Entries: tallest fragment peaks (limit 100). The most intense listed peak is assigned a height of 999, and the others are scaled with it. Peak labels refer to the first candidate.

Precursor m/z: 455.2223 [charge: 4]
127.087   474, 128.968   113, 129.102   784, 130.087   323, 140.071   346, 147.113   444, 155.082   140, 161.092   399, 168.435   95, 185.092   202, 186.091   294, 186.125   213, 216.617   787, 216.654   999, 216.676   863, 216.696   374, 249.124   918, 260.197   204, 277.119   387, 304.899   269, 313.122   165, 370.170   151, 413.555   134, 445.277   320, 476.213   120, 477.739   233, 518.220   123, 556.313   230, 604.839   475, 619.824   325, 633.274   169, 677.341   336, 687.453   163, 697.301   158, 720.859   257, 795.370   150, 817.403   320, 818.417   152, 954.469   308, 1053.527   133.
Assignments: y1 +K 147.11, y2 +L 260.20, y4 +GQ 445.28, y7 +DEQ 817.40, y8 +H 954.47, y8++ 477.74, y9 +V 1053.53, y11++ +GK 619.82, y11+++ 413.56, y12++ +D 677.34, y13++ +S 720.86, b2 +FE 277.12, y1-H2O 129.10, y1-NH3 130.09, y5-NH3 556.31, a2 249.12
Proposed sequence: FETSDGKVHDEQGQLK
Confidence: 99%
Precursor error: +0.5 ppm
Neutral mass: 1816.860 Da
Order taken from the database: F1-E2, G6-K7, D10-Q12, G13-Q14

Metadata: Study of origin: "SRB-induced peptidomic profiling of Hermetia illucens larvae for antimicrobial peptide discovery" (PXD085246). Derived from Hermetia illucens. Recorded for this sample: material: whole larvae; time: fifth-instar larvae, 24 h after challenge; treatment: untreated control; extract: 8 M urea lysate, ultrafiltration filtrate (peptides). Undigested sample; no protease applied. How were the spectra acquired? On Q Exactive HF-X, using HCD.